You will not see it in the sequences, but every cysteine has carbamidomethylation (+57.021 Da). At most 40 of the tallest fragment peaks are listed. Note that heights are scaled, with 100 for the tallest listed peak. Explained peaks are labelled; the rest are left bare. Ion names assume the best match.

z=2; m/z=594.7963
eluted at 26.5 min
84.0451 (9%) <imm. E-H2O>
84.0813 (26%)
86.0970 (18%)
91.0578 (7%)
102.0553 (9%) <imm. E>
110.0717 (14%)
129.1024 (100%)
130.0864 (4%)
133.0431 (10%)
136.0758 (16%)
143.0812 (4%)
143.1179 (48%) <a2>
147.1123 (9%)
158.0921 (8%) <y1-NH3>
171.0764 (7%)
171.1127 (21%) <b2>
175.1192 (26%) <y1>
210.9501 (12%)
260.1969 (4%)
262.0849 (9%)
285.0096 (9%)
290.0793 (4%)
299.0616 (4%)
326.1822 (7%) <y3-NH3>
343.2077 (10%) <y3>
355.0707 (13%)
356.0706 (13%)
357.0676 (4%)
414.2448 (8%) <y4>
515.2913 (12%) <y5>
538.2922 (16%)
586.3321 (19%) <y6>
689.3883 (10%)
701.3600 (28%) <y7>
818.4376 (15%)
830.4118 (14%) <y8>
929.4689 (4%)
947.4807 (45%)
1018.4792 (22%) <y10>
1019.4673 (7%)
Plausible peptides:
1. AVSTEDATAPAR (prob. 99%)
Theoretical neutral mass: 1187.5782 Da
Explained intensity: 38%
Cleavages seen: 8 of 11
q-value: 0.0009
Precursor neutral mass: 1187.578 Da
Peptide ends: one end was not made by the enzyme
Residues the ladder does not order: A1-V2, S3-T4, P10-A11

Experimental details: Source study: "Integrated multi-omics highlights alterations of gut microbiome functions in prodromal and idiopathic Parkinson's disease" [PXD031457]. Experimental condition: organism: human gut metagenome; material: feces. For digestion, trypsin was used. The instrument in this experiment was Q Exactive HF.